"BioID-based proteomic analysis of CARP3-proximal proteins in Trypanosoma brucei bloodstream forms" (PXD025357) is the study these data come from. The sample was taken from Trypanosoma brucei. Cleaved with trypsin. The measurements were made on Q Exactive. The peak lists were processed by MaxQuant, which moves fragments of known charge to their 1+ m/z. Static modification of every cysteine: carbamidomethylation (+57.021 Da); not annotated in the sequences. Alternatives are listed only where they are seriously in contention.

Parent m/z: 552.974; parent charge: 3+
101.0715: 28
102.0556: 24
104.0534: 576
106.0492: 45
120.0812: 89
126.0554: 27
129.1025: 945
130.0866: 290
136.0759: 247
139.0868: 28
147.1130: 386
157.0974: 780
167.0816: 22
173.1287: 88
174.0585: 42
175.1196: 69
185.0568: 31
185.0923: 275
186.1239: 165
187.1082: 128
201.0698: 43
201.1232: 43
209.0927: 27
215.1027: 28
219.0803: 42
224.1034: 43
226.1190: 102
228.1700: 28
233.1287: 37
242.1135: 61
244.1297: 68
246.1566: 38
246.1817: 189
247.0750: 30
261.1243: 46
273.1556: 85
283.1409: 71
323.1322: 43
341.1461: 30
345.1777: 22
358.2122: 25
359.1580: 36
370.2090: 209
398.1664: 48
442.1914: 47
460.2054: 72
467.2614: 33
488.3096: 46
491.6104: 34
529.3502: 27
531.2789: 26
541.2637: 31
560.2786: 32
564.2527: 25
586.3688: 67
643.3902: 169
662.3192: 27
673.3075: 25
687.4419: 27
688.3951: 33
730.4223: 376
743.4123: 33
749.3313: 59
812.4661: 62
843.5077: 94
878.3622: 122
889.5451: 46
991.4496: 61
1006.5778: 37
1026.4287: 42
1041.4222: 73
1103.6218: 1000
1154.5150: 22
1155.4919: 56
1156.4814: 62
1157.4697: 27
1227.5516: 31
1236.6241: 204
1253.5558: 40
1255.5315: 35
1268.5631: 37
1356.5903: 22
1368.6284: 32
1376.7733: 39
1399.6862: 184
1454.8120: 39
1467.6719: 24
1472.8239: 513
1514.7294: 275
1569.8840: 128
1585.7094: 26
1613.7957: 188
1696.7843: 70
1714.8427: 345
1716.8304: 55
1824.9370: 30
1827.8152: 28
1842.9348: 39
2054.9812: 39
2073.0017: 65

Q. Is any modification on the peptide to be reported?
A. No.

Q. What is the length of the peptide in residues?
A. It contains 17 residues.

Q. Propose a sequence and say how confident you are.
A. SPPSGKPYLSGGGLIAR
Estimated probability: 99%

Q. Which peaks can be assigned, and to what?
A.
136.0759 → immonium Y
157.0974 → a2
167.0816 → b2-18
175.1196 → y1
185.0923 → b2
224.1034 → int. PSG-18
242.1135 → int. PSG
246.1566 → y2
273.1556 → int. SGK
370.2090 → int. PSGK
467.2614 → int. PPSGK
491.6104 → y15(3+)
529.3502 → y5
586.3688 → y6
643.3902 → y7
688.3951 → y14(2+)
730.4223 → y8
843.5077 → y9
1006.5778 → y10
1103.6218 → y11
1454.8120 → y15-18
1472.8239 → y15
1569.8840 → y16